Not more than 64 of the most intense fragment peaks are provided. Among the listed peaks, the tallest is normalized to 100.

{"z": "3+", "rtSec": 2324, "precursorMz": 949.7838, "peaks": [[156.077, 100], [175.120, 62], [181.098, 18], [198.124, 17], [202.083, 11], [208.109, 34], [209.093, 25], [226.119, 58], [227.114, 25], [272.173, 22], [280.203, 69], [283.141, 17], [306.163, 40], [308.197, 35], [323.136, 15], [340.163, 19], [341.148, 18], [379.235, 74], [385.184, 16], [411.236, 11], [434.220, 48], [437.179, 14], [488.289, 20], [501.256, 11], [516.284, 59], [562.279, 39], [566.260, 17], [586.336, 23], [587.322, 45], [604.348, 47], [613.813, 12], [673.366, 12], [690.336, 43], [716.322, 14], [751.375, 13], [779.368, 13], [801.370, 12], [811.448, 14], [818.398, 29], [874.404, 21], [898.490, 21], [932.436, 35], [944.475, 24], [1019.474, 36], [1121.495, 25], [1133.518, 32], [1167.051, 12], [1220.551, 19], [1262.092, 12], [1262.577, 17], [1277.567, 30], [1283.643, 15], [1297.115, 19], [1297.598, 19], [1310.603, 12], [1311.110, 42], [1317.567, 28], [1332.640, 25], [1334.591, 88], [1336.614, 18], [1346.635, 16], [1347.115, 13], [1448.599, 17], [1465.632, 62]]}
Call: QPPPLAPQS[Formyl]PQGGVMGGSNSNQQQQMR [probable]
Elemental formula: C116H187N39O41S2 | Bond coverage: 16 of 26 | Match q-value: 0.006 | Source protein: Transcriptional coactivator YAP1 (YAP1, P46937) | Taxon: Homo sapiens | Stretches of unproven order: Q1-P2, P3-A6, P7-G13
Fragment annotation:
1334.59,y12
379.24,PPLA internal
1465.63,y13
175.12,y1
516.28,b5-NH3
226.12,b2
434.22,y3
604.35,b6
587.32,b6-NH3
690.34,y5
306.16,y2
562.28,y4
1019.47,y8
308.20,PPL internal
932.44,y7
208.11,b2-H2O
1133.52,y9
1277.57,y11
818.40,y6
1317.57,y12-NH3
209.09,b2-NH3
586.34,b6-H2O
1220.55,y10
340.16,PQGG internal
341.15,PQS[Formyl] internal
283.14,PQG internal
1448.60,y13-NH3
566.26,PQS[Formyl]PQ internal
198.12,a2
385.18,QQQ internal
1283.64,b13
323.14,PQS[Formyl]-H2O internal
811.45,b8-H2O
801.37,y6-NH3
202.08,SN internal

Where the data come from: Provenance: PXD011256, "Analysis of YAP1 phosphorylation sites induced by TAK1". The sample was prepared from Homo sapiens. Experimental condition: strain: HEK293T; material: cells; genotype: Flag-YAP with HA-TAK1 kinase-dead overexpression; extract: anti-Flag immunoprecipitate (YAP). For digestion, trypsin was used. Fragment spectra were generated by HCD and measured on LTQ Orbitrap Elite.